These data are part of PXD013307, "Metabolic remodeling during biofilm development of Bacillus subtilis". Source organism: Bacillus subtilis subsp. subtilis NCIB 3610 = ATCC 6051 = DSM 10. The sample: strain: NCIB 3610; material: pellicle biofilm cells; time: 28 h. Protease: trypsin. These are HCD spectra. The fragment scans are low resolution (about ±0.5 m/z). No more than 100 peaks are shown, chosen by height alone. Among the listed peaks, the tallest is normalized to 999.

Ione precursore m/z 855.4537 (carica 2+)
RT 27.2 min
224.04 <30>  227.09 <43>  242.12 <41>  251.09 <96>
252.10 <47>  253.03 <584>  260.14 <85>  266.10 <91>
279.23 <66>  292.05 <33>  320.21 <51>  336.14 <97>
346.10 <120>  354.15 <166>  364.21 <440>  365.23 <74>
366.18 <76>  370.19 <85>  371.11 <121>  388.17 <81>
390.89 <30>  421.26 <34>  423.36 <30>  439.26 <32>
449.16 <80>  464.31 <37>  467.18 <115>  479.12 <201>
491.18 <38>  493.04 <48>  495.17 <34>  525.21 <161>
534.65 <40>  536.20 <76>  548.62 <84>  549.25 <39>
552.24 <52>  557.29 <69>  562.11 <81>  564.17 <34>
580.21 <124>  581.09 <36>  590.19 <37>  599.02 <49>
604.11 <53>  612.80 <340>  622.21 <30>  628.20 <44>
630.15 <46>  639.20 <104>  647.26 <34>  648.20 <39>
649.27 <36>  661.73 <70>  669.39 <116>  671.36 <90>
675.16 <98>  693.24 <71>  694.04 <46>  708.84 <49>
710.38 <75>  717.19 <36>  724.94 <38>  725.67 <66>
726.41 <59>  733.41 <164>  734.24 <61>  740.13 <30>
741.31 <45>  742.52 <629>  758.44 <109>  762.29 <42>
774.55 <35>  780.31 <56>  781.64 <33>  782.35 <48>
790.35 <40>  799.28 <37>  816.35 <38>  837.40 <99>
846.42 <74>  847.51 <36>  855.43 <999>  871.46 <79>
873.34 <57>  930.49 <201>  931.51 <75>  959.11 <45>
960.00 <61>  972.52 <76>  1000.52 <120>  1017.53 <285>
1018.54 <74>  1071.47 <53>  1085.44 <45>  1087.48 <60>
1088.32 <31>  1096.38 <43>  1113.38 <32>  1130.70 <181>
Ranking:
1. IIHDTLSGYANHQIK	confident
Modified residues: none; Calculated monoisotopic mass: 1708.8897 Da; Intensity explained: 41%; Bonds covered: 12 of 14; Source protein: RNA-binding protein KhpB (khpB, Q01620)
Peak annotations: 260.14 y(2)+, 388.17 y(3)+, 525.21 y(4)+, 639.20 y(5)+, 710.38 y(6)+, 873.34 y(7)+, 930.49 y(8)+, 1017.53 y(9)+, 1130.70 y(10)+, 742.52 y(13)++, 227.09 b(2)+, 364.21 b(3)+, 479.12 b(4)+, 580.21 b(5)+, 693.24 b(6)+, 780.31 b(7)+, 837.40 b(8)+, 1000.52 b(9)+, 1071.47 b(10)+, 242.12 y(2)-H2O+, 370.19 y(3)-H2O+, 371.11 y(3)-NH3+, 622.21 y(5)-NH3+, 346.10 b(3)-H2O+, 762.29 b(7)-H2O+, 336.14 a(3)+, 552.24 a(5)+, 846.42 parent-H2O++, 365.23 b(3)+ M+1, 581.09 b(5)+ M+1, 931.51 y(8)+ M+1, 1018.54 y(9)+ M+1